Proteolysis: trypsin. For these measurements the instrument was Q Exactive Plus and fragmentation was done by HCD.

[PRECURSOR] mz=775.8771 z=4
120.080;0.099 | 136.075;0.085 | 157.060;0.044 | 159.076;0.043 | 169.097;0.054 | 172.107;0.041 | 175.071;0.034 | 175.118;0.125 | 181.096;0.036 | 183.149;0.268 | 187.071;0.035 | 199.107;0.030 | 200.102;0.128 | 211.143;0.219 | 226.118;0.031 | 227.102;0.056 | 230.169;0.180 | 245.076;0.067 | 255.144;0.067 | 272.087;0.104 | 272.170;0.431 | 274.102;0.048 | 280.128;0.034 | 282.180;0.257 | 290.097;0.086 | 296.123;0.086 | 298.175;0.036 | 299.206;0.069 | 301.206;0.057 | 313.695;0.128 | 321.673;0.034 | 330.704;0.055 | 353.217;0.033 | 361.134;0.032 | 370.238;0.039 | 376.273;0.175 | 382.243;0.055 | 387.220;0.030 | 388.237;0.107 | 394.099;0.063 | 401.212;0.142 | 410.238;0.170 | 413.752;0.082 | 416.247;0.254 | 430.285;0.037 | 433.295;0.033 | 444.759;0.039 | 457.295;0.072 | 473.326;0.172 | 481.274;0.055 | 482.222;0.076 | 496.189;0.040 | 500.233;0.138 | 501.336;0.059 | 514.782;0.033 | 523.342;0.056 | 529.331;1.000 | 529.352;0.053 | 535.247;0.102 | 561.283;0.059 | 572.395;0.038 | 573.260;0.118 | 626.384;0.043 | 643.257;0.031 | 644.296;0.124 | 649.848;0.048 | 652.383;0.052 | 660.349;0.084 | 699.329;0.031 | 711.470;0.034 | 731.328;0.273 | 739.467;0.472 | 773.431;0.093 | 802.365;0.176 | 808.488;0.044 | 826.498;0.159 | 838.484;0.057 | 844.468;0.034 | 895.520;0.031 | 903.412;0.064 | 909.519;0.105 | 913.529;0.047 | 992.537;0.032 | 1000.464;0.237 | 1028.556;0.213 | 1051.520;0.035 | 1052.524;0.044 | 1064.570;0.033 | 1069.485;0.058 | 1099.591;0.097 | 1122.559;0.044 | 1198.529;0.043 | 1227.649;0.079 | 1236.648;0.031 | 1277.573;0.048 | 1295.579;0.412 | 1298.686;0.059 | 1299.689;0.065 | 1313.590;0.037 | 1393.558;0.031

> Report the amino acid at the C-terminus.
It is arginine (R).

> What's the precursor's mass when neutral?
It is 3099.479 Da, since (m/z − 1.00728) × 4 gives that value.

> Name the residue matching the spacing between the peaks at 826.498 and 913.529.
Taking the difference yields 87.031, in agreement with serine (S), residue mass 87.032.

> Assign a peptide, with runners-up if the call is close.
(tmt)-WIPLSSDAQAPLAQPES(ph)PTASAGDEPR
Certainty: high

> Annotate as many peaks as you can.
157.06 (int(SS-H2O)), 159.08 (int(AS)), 169.10 (int(AP)), 172.11 (int(AQ-CO)), 175.07 (int(SS)), 175.12 (y1), 181.10 (int(PT-H2O)), 183.15 (int(IP-CO)), 187.07 (int(DA)), 199.11 (int(PT)), 200.10 (int(AQ)), 211.14 (int(IP)), 226.12 (int(QP)), 227.10 (int(PE)), 230.17 (intact tag), 245.08 (int(DE)), 255.14 (y2-NH3), 272.09 (int(SSD-H2O)), 272.17 (y2), 274.10 (int(SDA)), 282.18 (int(APL)), 290.10 (int(SSD)), 298.18 (int(PLS)), 353.22 (int(APLA)), 361.13 (int(SSDA)), 394.10 (int(PES(ph))), 401.21 (y3), 410.24 (int(QAPL)), 416.25 (b1), 500.23 (int(PLSSD)), 501.34 (a2), 529.33 (b2), 535.25 (y11-H3PO4++), 573.26 (y5), 626.38 (b3), 644.30 (y6), 711.47 (a4), 731.33 (y7), 739.47 (b4), 802.37 (y8), 808.49 (b5-H2O), 826.50 (b5), 895.52 (b6-H2O), 903.41 (y9), 913.53 (b6), 1000.46 (y10), 1028.56 (b7), 1069.49 (y11-H3PO4), 1099.59 (b8), 1198.53 (y12-H3PO4), 1227.65 (b9), 1277.57 (y25-H2O++), 1295.58 (y13-H3PO4), 1298.69 (b10), 1299.69 (b10 iso1), 1393.56 (y13)

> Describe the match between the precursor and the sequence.
We calculate m/z 775.8761, so the error is +1.3 ppm.